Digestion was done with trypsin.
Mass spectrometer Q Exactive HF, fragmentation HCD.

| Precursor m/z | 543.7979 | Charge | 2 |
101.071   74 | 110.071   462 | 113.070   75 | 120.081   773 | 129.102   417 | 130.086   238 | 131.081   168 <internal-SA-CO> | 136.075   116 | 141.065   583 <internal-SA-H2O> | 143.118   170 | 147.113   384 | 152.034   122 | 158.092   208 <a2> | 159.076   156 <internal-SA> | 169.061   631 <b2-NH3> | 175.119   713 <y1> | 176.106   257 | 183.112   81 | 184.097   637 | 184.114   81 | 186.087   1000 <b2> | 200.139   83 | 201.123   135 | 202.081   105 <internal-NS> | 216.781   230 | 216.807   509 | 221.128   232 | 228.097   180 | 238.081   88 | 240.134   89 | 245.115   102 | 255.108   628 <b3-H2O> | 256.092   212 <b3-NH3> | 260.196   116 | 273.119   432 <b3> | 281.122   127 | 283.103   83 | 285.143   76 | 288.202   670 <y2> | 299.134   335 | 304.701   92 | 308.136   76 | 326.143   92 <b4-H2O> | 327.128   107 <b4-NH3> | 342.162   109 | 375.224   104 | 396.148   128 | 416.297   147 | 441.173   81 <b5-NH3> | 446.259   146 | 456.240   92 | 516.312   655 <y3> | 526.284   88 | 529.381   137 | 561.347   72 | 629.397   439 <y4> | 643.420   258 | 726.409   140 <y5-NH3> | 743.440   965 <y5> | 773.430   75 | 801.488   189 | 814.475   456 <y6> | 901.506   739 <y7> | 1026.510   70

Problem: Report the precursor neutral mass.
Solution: A neutral mass of 1085.581 Da follows from (m/z − 1.00728) × 2.

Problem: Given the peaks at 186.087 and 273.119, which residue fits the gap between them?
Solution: Gap 87.032: serine (S), residue mass 87.032.

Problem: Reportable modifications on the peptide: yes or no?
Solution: Reportable modification: yes; succinylation on K7.

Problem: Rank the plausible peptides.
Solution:
#1 ANSANLK(succ)LR | 99%

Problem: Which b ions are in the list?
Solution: b2 and b3.

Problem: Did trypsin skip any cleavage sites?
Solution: Zero.

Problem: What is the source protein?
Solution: Glucose-6-phosphate isomerase (Gpi, P06745), residues 19 to 27; number of other genes with the same peptide: 1.

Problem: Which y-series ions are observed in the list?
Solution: y1, y2, y3, y4, y5, y6 and y7.